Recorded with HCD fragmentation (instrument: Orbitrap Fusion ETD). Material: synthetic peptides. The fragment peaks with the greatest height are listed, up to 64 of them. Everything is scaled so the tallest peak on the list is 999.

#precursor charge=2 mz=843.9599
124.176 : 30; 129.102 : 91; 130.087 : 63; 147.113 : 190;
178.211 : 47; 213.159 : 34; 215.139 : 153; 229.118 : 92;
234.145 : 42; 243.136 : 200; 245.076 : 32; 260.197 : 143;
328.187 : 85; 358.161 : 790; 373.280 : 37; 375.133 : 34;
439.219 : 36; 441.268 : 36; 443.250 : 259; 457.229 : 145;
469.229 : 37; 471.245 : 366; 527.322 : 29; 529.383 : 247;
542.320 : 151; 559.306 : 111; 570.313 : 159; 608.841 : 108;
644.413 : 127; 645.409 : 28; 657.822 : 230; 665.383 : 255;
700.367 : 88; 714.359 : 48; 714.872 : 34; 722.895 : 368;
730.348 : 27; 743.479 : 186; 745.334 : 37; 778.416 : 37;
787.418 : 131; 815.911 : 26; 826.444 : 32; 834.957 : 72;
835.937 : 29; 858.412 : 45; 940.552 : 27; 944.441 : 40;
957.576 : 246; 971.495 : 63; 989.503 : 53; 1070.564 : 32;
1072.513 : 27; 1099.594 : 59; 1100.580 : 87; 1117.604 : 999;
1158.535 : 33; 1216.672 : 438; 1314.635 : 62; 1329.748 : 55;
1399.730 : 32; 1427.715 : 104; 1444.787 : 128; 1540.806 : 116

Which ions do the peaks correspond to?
{"1117.604": "y9", "358.161": "b3", "1216.672": "y10", "722.895": "y12^2", "471.245": "b4", "443.250": "a4", "665.383": "y11^2", "529.383": "y4", "957.576": "y8", "657.822": "b11^2", "243.136": "b2", "147.113": "y1", "743.479": "y6", "570.313": "b5", "215.139": "a2", "542.320": "a5", "457.229": "int(EDLV)", "260.197": "y2", "787.418": "y13^2", "1444.787": "y12", "644.413": "y5", "1540.806": "b13", "559.306": "y9^2", "608.841": "y10^2", "1427.715": "b12", "229.118": "int(DL)", "129.102": "y1-H2O", "1100.580": "y9-NH3", "328.187": "int(DLV)", "834.957": "precursor-H2O^2", "130.087": "y1-NH3", "1314.635": "b11", "1099.594": "y9-H2O", "1329.748": "y11", "714.359": "b12^2", "944.441": "b8", "778.416": "y13-H2O^2", "373.280": "y3", "375.133": "int(VC[Carbamidomethyl]D)", "714.872": "b12^2 iso1", "213.159": "int(LV)", "1158.535": "b10", "1399.730": "a12", "245.076": "int(ED)", "645.409": "y5 iso1", "940.552": "y8-NH3", "730.348": "b6"}

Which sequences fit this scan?
LEDLVC[Carbamidomethyl]DVVDRILK - 99%